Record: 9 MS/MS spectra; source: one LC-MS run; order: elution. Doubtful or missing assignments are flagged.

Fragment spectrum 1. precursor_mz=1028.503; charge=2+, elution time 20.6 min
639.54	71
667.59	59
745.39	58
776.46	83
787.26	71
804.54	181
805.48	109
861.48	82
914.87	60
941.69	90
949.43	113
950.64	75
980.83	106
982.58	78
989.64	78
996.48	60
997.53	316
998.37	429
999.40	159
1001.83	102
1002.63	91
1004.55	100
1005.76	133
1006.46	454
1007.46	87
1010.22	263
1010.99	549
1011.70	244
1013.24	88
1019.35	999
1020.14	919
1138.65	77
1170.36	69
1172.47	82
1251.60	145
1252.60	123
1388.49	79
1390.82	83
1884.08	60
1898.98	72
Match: RVLGQLHGGPSSC[+57.0215]SATGTNR isolated at M+1
Reliability: possible, 50%
Alternatives: RVLGQLHGGPSSC[+57.0215]SATGTN[+0.9840]R, unlikely, 5%
Measured neutral mass: 2054.991 Da (M+1 peak)
Matched peaks (best match):
639.54: a6
667.59: b6
745.39: b15-H2O(2+)
776.46: a7
787.26: b7-NH3
804.54: b7
805.48: b7+i
861.48: b8
997.53: b10-H2O
1019.35: precursor-H2O(2+)
1172.47: b12-NH3
1251.60: y13
1252.60: y13+i
1388.49: y14
1898.98: y19

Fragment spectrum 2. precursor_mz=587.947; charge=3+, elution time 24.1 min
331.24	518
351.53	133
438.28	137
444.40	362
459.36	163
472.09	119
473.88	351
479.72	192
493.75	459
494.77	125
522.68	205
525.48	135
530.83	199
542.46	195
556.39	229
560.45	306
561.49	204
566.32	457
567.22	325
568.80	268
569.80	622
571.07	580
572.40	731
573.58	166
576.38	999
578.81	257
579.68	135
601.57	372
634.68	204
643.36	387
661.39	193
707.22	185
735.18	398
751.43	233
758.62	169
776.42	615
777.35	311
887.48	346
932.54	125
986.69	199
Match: [+57.0215]-ADGNSVTQGVDTTQPSK
Reliability: possible, 60%
Measured neutral mass: 1760.819 Da
Matched peaks:
331.24: y3
438.28: y8(2+)
444.40: b9(2+)
459.36: y4
493.75: b10(2+)
530.83: y10(2+)
542.46: b11-H2O(2+) or y5-H2O
560.45: y5
643.36: b13-H2O(2+) or y6-H2O
661.39: y6
776.42: y7
777.35: y7+i
887.48: b9
932.54: y9
986.69: b10

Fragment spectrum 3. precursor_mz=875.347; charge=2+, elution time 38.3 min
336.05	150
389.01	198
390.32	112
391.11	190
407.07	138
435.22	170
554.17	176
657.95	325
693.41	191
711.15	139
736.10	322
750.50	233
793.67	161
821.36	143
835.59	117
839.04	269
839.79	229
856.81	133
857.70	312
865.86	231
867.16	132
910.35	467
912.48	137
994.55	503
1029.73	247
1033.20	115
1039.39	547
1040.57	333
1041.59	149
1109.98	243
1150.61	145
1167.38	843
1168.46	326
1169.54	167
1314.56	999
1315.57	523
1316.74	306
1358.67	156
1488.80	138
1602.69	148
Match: YN[+0.9840]GVFQEC[+57.0215]C[+57.0215]QAEDK isolated at M+1
Reliability: probable, 90%
Intensity explained: 64% | Measured neutral mass: 1748.679 Da (M+1 peak)
Matched peaks:
336.05: b3
391.11: y3
407.07: a4
435.22: b4
554.17: a5
657.95: y10(2+)
693.41: b6-NH3
736.10: y12(2+)
750.50: y6
793.67: y13(2+)
821.36: b7-H2O
865.86: precursor-H2O(2+)
910.35: y7
1039.39: y8
1040.57: y8+i
1167.38: y9
1168.46: y9+i
1314.56: y10
1315.57: y10+i
1358.67: b11
1602.69: b13

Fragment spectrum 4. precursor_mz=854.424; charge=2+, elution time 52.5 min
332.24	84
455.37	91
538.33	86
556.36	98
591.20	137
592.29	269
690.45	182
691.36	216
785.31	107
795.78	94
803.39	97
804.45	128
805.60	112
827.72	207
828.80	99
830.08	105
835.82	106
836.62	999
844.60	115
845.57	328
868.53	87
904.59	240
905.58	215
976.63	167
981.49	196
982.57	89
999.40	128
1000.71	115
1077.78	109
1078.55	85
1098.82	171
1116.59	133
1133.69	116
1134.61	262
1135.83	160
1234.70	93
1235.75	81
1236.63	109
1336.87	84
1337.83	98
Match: EELTTGTATIVC[+57.0215]VAN[+0.9840]K
Reliability: probable, 90%
Intensity explained: 33% | Measured neutral mass: 1706.833 Da
Matched peaks:
455.37: b4-H2O
556.36: b5-H2O
592.29: y5
691.36: y6
785.31: b8-H2O
803.39: b8
804.45: y7
845.57: precursor-H2O(2+)
904.59: b9
976.63: y9
1116.59: b11
1134.61: y11

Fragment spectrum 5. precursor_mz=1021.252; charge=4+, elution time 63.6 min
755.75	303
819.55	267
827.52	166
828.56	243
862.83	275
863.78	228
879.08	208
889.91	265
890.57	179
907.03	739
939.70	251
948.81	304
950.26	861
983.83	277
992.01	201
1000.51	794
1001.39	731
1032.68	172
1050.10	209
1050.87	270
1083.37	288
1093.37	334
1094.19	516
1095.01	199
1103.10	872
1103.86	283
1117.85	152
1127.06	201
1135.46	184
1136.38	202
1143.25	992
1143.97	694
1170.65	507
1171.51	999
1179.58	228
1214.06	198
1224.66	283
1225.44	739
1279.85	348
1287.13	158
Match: TFPSVRQSSGLYSLSSVVSVTSSSQPVTC[+57.0215]NVAHPATNTK isolated at M+1
Reliability: unlikely, 25%
Alternatives: TFPSVRQ[+0.9840]SSGLYSLSSVVSVTSSSQPVTC[+57.0215]NVAHPATNTK, unlikely, 25%; TFPSVRQSSGLYSLSSVVSVTSSSQPVTC[+57.0215]NVAHPATN[+0.9840]TK, unlikely, 10%; TFPSVRQSSGLYSLSSVVSVTSSSQPVTC[+57.0215]N[+0.9840]VAHPATNTK, unlikely, 10%
Measured neutral mass: 4080.979 Da (M+1 peak)
Matched peaks (best match):
819.55: y15(2+)
948.81: b18(2+)
1000.51: y19(2+)
1032.68: b20-H2O(2+)
1050.10: y20(2+)
1093.37: y21(2+)
1135.46: b22(2+)
1143.25: y22(2+)
1179.58: b23(2+)
1279.85: y25(2+)
1287.13: b25(2+)

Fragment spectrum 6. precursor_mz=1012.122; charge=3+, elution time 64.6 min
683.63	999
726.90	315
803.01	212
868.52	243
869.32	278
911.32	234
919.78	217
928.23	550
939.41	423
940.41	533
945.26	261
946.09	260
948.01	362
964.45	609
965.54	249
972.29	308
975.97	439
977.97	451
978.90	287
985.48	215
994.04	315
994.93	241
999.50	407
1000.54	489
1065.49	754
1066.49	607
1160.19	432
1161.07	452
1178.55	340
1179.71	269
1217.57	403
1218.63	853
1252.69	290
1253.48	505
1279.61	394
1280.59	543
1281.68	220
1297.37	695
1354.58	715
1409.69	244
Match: TPQ[+0.9840]NSADC[+57.0215]TYNLSSTLTLTSTQYNSHK isolated at M+1
Reliability: unlikely, 25%
Alternatives: TPQ[+0.9840]N[+0.9840]SADC[+57.0215]TYNLSSTLTLTSTQYNSHK, unlikely, 15%; TPQNSADC[+57.0215]TYN[+0.9840]LSSTLTLTSTQ[+0.9840]YNSHK, unlikely, 10%; TPQNSADC[+57.0215]TYN[+0.9840]LSSTLTLTSTQYN[+0.9840]SHK, unlikely, 10%
Measured neutral mass: 3033.344 Da (M+1 peak)
Matched peaks (best match):
869.32: b16-H2O(2+) or b16-NH3(2+)
928.23: b17(2+)
948.01: y17(2+)
964.45: y8
965.54: y8+i
975.97: b18-H2O(2+)
1065.49: y9
1066.49: y9+i
1160.19: y20(2+)
1178.55: y10
1179.71: y10+i
1217.57: y21(2+)
1253.48: b11
1279.61: y11

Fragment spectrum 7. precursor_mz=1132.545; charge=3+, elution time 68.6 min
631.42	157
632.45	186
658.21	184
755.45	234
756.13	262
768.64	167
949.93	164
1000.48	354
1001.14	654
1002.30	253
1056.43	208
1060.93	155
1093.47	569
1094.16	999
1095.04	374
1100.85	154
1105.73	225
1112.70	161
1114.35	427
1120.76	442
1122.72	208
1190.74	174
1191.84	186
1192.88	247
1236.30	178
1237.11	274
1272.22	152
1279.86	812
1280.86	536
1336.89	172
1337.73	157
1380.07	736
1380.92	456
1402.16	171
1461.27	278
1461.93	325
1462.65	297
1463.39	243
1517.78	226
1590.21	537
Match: QSSGLYSLSSVVSVTSSSQPVTC[+57.0215]N[+0.9840]VAHPATNTK isolated at M+1
Reliability: possible, 40%
Alternatives: QSSGLYSLSSVVSVTSSSQ[+0.9840]PVTC[+57.0215]NVAHPATNTK isolated at M+1, unlikely, 20%; Q[+0.9840]SSGLYSLSSVVSVTSSSQ[+0.9840]PVTC[+57.0215]NVAHPATNTK, unlikely, 15%; Q[+0.9840]SSGLYSLSSVVSVTSSSQPVTC[+57.0215]N[+0.9840]VAHPATNTK, unlikely, 10%
Measured neutral mass: 3394.613 Da (M+1 peak)
Matched peaks (best match):
631.42: y6
756.13: y14(2+)
768.64: y7
1001.14: y19(2+)
1094.16: y21(2+)
1190.74: b12-H2O
1279.86: y25(2+)
1336.89: y26(2+)
1380.07: y27(2+)
1461.93: y28(2+)
1590.21: y31(2+)

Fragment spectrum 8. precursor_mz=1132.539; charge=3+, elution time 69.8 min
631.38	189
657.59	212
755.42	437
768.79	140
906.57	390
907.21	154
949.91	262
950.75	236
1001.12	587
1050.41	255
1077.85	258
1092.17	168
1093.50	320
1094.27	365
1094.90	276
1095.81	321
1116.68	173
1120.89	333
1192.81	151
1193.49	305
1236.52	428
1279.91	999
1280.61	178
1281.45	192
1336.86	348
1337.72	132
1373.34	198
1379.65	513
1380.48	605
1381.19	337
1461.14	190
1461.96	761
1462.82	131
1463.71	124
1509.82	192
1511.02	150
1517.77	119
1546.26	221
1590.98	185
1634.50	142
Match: Q[+0.9840]SSGLYSLSSVVSVTSSSQPVTC[+57.0215]NVAHPATNTK isolated at M+1
Reliability: unlikely, 35%
Alternatives: QSSGLYSLSSVVSVTSSSQ[+0.9840]PVTC[+57.0215]NVAHPATNTK isolated at M+1, unlikely, 25%; Q[+0.9840]SSGLYSLSSVVSVTSSSQ[+0.9840]PVTC[+57.0215]NVAHPATNTK, unlikely, 15%
Measured neutral mass: 3394.595 Da (M+1 peak)
Matched peaks (best match):
631.38: y6
657.59: y12(2+)
755.42: y14(2+)
906.57: y17(2+)
949.91: y18(2+)
1050.41: y20(2+)
1092.17: b22(2+)
1093.50: y21(2+)
1192.81: y23(2+)
1236.52: y24(2+)
1279.91: y25(2+)
1379.65: y27(2+)
1461.14: y28(2+)
1509.82: y14
1511.02: y14+i
1546.26: y30(2+)

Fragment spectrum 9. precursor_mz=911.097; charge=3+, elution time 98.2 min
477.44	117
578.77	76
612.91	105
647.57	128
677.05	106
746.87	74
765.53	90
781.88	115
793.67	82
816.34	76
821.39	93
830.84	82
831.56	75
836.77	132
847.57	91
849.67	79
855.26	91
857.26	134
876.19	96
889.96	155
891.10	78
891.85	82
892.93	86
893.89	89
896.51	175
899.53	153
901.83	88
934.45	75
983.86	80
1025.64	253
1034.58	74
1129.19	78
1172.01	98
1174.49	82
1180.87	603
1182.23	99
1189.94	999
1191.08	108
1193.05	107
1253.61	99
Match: [+43.0058]-YFPDVTVTWEVDGTTQTTGIENSK
Reliability: unlikely, 30%
Measured neutral mass: 2730.269 Da
Matched peaks:
477.44: y4
831.56: y8-H2O
849.67: y8
1180.87: y22-H2O(2+)
1189.94: y22(2+)
1193.05: b21(2+)
1253.61: a10

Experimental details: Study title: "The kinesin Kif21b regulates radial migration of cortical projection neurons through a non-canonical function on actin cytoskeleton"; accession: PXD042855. The material is from Mus musculus. The study examines how the kinesin Kif21b controls radial migration of cortical projection neurons, including a role on the actin cytoskeleton. Kif21b was immunoprecipitated from embryonic day 18 mouse cortex, alongside control IgG, to identify interacting proteins by LC-MS/MS. Runs fall into two acquisition batches. Recorded for this sample: material: brain cortex; time: embryonic day 18. The digestion used trypsin. Run on Orbitrap Exploris 480, fragmented with CID. The fragment scans are low resolution (about ±0.5 m/z).